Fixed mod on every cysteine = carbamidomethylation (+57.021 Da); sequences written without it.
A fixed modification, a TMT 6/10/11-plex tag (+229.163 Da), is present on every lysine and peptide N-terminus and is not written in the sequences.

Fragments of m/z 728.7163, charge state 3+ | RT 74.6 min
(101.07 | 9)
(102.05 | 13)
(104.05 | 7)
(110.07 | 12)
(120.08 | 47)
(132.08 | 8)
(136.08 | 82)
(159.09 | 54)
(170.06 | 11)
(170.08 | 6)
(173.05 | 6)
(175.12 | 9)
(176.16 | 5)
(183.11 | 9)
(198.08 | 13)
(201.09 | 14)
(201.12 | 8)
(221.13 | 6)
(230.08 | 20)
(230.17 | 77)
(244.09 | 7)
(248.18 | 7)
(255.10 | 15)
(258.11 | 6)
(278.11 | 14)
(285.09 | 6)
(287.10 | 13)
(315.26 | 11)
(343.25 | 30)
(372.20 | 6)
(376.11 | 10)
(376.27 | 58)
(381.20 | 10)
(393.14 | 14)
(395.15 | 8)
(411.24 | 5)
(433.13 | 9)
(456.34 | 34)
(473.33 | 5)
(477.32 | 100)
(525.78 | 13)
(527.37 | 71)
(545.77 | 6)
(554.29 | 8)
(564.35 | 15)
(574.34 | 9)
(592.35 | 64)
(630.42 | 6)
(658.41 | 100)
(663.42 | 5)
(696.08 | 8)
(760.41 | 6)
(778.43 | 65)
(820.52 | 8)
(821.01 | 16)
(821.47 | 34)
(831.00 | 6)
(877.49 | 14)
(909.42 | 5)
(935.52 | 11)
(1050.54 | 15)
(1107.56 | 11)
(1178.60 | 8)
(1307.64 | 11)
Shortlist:
1) LIAMYNDGAEVWDTK | 99%
Mods: only the fixed ones; Error: -3.1 ppm; Share of listed intensity explained: 77%; Cleavages seen: 14 of 14; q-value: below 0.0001; Protein match: WD repeat-containing protein 11 (Wdr11, Q8K1X1); Precursor neutral mass: 2183.127 Da
Explained peaks: 376.27 (y1); 477.32 (y2); 592.35 (y3); 778.43 (y4); 877.49 (y5); 343.25 (b1); 456.34 (b2); 527.37 (b3); 658.41 (b4); 821.47 (b5); 935.52 (b6); 1050.54 (b7); 1107.56 (b8); 1178.60 (b9); 1307.64 (b10); 574.34 (y3-H2O); 760.41 (y4-H2O); 381.20 (y4-NH3++); 315.26 (a1); 630.42 (a4); 173.05 (DG internal); 201.09 (AE internal); 230.08 (ND internal); 244.09 (DGA internal); 258.11 (GAE internal); 278.11 (YN internal); 287.10 (NDG internal); 393.14 (YND internal); 102.05 (imm(E)); 104.05 (imm(M)); 136.08 (imm(Y)); 159.09 (imm(W)); 230.17 (whole tag)

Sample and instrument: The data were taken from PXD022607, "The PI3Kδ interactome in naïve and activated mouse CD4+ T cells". The biological source of the sample is Mus musculus. Sample details: material: CD4+ T cell blasts; extract: streptavidin affinity purification; mixed: p110δ-AviTag vs control pull-down, unstimulated vs TCR-stimulated. Proteins were digested with trypsin. Run on Q Exactive Plus, fragmented with HCD.